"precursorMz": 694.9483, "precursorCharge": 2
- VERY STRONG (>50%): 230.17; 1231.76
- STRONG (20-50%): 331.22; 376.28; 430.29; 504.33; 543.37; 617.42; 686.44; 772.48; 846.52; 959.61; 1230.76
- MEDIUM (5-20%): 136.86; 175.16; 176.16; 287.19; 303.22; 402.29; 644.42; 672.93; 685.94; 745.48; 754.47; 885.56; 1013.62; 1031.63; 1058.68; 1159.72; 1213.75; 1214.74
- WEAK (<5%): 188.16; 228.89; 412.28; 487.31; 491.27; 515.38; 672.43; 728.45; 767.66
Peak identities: 230.17: intact tag, 303.22: a1, 331.22: b1, 376.28: y1, 402.29: a2, 412.28: b2-H2O, 430.29: b2, 487.31: y2-NH3, 504.33: y2, 515.38: a3, 543.37: b3, 617.42: y3, 644.42: b4, 685.94: parent-H2O++, 686.44: parent-NH3++, 728.45: y4-NH3, 745.48: y4, 754.47: b5-H2O, 772.48: b5, 846.52: y5, 885.56: b6, 959.61: y6, 1013.62: b7, 1058.68: y7
Likeliest peptide: [+229.1629]-TVLTQLQK[+229.1629]
Probability correct: 0.99
Modifications: a TMT 6/10/11-plex tag on the N-terminus and a TMT 6/10/11-plex tag on K8; Chemical formula: C57[13C]8H115N13[15N]2O17; Calculated monoisotopic mass: 1387.8804 Da; Mass error: +1.2 ppm; Intensity explained: 67%; Bond coverage: 7 of 7; Order not shown by the fragments: none

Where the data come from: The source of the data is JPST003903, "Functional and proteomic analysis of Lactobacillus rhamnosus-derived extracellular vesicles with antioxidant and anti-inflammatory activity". Sample: Lacticaseibacillus rhamnosus. The sample: strain: BS-Pro-8 (KCTC 15876BP); material: bacterial vesicles (extracellular vesicles and cell-derived vesicles, pooled); method: TMT 6-plex, nano-LC C18, Orbitrap Exploris 480; tmt channels: extracellular vesicles and cell-derived vesicles. Digest: trypsin. Precursors were fragmented using HCD.